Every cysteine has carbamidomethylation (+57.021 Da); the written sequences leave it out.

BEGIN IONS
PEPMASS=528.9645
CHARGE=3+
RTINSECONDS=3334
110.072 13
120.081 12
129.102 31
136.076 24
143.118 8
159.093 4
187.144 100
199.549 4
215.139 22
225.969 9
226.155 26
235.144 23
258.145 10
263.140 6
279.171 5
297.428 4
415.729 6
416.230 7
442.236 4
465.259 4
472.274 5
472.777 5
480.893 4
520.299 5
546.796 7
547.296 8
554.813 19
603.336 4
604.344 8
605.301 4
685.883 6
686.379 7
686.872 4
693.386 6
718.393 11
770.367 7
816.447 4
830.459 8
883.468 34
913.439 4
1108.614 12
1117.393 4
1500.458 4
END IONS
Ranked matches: {"TLYVPKPEIQHLF": "99%"}
Modified residues: none
Chemical formula: C77H117N17O19
Calculated mass: 1583.8712 Da
Error: +0.3 ppm
Share of listed intensity explained: 68%
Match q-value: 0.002
Precursor neutral mass: 1583.872 Da
Order not shown by the fragments: T1-L2, P5-K6, P7-Q10, L12-F13
Annotated peaks: 110.072 = imm H; 120.081 = imm F; 136.076 = imm Y; 187.144 = a2; 215.139 = b2; 226.155 = internal PK; 235.144 = internal YV-CO; 263.140 = internal YV; 279.171 = y2; 416.230 = y3; 442.236 = y7²⁺; 554.813 = y9²⁺; 604.344 = y10²⁺; 605.301 = internal PEIQH; 685.883 = y11²⁺; 686.379 = y11²⁺ 13C; 718.393 = internal PEIQHL; 883.468 = y7; 1108.614 = y9

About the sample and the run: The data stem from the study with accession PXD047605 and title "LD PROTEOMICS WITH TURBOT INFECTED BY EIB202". In terms of species, the sample is from Scophthalmus maximus. Sample details: material: liver lipid droplets; time: 48 hours post-injection; treatment: PBS injection (control). Protease used: trypsin. MS/MS on Q Exactive HF, fragmentation by HCD.